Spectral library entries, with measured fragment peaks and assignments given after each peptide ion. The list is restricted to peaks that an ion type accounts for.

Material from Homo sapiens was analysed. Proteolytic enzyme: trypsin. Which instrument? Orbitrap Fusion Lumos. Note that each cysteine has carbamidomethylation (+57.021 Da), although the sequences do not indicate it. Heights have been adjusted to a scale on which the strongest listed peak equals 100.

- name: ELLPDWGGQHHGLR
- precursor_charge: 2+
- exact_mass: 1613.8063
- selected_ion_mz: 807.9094
# mz  Abundance  Ion
159.092  11  imm(W)
175.119  28  y1
213.085  22  internal PD
215.139  57  a2
243.134  52  b2
345.222  14  y3
482.282  17  y4
524.267  37  y9++
619.350  18  y5
630.304  82  y11++
798.892  16  precursor-H2O++
861.439  39  y8
1047.524  27  y9
1259.598  100  y11
Est. probability: 0.99